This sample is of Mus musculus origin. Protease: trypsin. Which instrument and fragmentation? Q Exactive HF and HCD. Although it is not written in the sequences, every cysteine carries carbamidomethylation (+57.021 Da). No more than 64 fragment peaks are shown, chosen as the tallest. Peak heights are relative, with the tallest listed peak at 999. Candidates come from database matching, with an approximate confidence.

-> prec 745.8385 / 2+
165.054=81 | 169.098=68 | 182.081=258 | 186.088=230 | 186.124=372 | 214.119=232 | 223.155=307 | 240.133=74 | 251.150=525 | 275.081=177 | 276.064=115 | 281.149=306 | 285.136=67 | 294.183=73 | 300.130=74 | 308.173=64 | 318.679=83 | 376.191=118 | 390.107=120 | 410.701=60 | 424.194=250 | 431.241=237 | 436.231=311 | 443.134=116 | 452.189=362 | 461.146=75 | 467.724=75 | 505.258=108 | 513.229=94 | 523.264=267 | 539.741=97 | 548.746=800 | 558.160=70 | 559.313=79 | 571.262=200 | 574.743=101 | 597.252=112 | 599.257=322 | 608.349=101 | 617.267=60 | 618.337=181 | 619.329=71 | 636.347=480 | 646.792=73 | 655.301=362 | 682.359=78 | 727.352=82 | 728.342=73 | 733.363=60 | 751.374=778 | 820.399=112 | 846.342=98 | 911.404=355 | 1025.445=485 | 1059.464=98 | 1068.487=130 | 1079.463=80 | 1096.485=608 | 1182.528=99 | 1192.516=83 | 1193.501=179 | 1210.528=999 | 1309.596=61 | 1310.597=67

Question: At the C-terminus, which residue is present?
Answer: Y, that is, tyrosine.

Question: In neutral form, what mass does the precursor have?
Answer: It is 1489.662 Da, since (m/z − 1.00728) × 2 gives that value.

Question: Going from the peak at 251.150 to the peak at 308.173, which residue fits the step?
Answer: gap=57.023; residue=glycine (G); residue mass=57.021

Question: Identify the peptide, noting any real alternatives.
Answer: HLGQSLDCNANVY (0.99)

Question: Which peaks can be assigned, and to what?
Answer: y(1) (182.081); GQ internal (186.088); NV-28 internal (186.124); NV internal (214.119); a(2) (223.155); b(2) (251.150); CN internal (275.081); DC internal (276.064); y(2) (281.149); NAN internal (300.130); b(3) (308.173); b(6)(2+) (318.679); b(7)(2+) (376.191); DCN internal (390.107); b(4) (436.231); DCNA internal (461.146); b(5)-18 (505.258); b(9)(2+) (513.229); b(5) (523.264); b(10)-18(2+) (539.741); b(10)(2+) (548.746); b(11)-17(2+) (597.252); a(6) (608.349); b(6)-18 (618.337); b(6) (636.347); b(12)-17(2+) (646.792); b(12)(2+) (655.301); b(7)-18 (733.363); b(7) (751.374); b(8) (911.404); b(9) (1025.445); a(10) (1068.487); b(10)-17 (1079.463); b(10) (1096.485); a(11) (1182.528); b(11)-18 (1192.516); b(11)-17 (1193.501); b(11) (1210.528); b(12) (1309.596); b(12) 13C (1310.597)